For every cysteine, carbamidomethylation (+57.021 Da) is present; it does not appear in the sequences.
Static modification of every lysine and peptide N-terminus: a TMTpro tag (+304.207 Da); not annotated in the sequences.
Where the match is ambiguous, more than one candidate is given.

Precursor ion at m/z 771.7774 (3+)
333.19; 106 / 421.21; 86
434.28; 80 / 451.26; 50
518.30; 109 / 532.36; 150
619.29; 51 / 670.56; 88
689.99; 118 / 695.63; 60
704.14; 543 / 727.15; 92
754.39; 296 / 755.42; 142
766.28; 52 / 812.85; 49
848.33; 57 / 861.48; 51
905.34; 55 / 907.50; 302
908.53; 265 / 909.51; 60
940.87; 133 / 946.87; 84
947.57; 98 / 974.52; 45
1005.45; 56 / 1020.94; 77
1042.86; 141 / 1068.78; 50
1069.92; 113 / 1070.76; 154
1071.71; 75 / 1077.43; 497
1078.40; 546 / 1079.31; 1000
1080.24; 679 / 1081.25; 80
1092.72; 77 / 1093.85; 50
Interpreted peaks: y3 = 421.21 | b1 = 434.28 | y4-H2O = 532.36 | b3 = 619.29 | y8++ = 670.56 | b8++ = 704.14 | y9++ = 727.15 | y11++ = 812.85 | y12++ = 848.33 | b6 = 861.48 | y13++ = 905.34 | y7 = 907.50 | y14++ = 940.87 | b12++ = 946.87 | b7 = 974.52 | b13++ = 1020.94 | b14++ = 1069.92
Match: EANAGNLKPLFEFVR - firm
PTMs: only the fixed ones
Formula: C94[13C]14H171N23[15N]4O28
Monoisotopic mass: 2312.3138 Da
Error: -1.5 ppm
Backbone bonds with an ion: 10 of 14
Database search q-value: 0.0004
Source protein: Elongator complex protein 6 (ELP6, Q0PNE2)
Location: 109-123
Organism: Homo sapiens

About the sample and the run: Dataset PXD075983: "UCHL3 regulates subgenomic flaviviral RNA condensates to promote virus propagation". Taxon: Homo sapiens. Sample conditions: strain: HEK293; material: streptavidin pulldown of cell lysate; extract: biotinylated proteins (BASU proximity labelling, streptavidin enrichment); mixed conditions: ZIKV sfRNA-BoxB or control RNA motif, Zika virus or mock infection. Proteins were proteolysed with trypsin. Data were collected with CID fragmentation on Q Exactive HF. Fragment m/z values are accurate only to about 0.5.